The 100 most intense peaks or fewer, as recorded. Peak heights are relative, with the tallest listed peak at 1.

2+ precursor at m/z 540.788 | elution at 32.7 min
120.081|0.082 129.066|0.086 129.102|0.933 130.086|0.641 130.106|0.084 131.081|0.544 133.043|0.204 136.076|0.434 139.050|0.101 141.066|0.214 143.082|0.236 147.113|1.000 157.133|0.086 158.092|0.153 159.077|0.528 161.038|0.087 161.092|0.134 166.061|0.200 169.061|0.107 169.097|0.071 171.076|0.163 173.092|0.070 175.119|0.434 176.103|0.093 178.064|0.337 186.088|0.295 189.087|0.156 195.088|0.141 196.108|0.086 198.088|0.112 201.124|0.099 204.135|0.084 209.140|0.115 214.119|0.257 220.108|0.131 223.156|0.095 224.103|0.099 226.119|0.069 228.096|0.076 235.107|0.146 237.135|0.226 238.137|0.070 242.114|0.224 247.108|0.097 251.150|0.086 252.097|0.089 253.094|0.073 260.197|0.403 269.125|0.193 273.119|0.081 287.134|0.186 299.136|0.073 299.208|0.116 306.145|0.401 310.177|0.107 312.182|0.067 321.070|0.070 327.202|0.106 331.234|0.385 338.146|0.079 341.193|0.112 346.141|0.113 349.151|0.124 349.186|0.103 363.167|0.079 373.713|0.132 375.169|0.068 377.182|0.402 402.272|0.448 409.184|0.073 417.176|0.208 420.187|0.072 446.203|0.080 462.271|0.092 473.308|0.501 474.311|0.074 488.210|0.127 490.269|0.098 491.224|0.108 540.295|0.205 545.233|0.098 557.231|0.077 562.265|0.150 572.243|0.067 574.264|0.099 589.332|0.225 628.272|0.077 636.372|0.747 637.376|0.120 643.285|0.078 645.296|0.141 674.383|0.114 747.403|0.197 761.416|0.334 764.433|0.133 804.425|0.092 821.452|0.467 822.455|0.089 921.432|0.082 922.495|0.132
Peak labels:
y1	147.113
y1-H2O	129.102
y6	636.372
y1-NH3	130.086
a2	131.081
b2	159.077
y5	473.308
y8	821.452
y4	402.272
imm Y	136.076
y2	260.197
YAAA internal	377.182
YAA internal	306.145
y3	331.234
AAA internal	214.119
b3-H2O	242.114
b2-H2O	141.066
y7-NH3	747.403
TGQ-H2O internal	269.125
TGQ internal	287.134
y7	764.433
y9	922.495
GQY internal	349.151
y6 iso1	637.376
y6-NH3 2+	310.177
AAAI internal	327.202
y8-NH3	804.425
y8 iso1	822.455
y1-H2O iso1	130.106
QYA internal	363.167
y5 iso1	474.311
b4-H2O	299.136
GQYA internal	420.187
Top candidate: ASTGQYAAAIK (confidence 99%)
Mods: none; Calculated mass: 1079.5611 Da; Bonds covered: 9 of 10; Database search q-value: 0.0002; From protein: Flagellar motor switch protein FliM (fliM, F7IW30); Location: 241-251; Species: Treponema denticola; Measured neutral mass: 1079.561 Da; Stretches of unproven order: A1-S2

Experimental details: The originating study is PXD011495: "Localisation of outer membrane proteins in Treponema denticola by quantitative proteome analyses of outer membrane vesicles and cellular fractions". The sample analysed here came from Treponema denticola ATCC 35405. The sample was digested using trypsin. Acquisition instrument: Q Exactive.